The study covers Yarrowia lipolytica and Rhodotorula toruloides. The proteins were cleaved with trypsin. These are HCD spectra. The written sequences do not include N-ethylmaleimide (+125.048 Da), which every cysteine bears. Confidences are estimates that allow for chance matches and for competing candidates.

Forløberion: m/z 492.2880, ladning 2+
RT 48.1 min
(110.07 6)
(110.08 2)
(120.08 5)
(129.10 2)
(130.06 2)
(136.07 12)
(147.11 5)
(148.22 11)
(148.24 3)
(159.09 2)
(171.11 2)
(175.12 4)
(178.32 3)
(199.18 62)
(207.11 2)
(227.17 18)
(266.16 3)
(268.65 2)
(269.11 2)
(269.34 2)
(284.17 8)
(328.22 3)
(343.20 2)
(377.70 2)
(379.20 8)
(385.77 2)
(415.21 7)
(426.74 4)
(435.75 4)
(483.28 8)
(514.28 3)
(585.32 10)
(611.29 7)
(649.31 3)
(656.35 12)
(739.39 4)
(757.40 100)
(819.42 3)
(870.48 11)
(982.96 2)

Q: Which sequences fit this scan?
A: IITAAVMHK
ID confidence: 0.99

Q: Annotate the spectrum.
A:
m/z 147.11: y1
m/z 284.17: y2
m/z 415.21: y3
m/z 514.28: y4
m/z 585.32: y5
m/z 656.35: y6
m/z 757.40: y7
m/z 379.20: y7++
m/z 870.48: y8
m/z 435.75: y8++
m/z 227.17: b2
m/z 328.22: b3
m/z 129.10: y1-H2O
m/z 266.16: y2-H2O
m/z 739.39: y7-H2O
m/z 426.74: y8-H2O++
m/z 199.18: a2
m/z 483.28: prec-H2O++
m/z 171.11: internal AV
m/z 269.11: internal MH
m/z 343.20: internal TAAV
m/z 110.07: Imm-H

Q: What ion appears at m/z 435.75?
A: Identity of m/z 435.75: y8++ - the last 8 residues (ITAAVMHK), charge 2+.

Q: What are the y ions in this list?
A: y1, y2, y3, y4, y5, y6, y7 and y8.

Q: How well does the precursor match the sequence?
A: -2.0 ppm, based on a calculated m/z of 492.2890.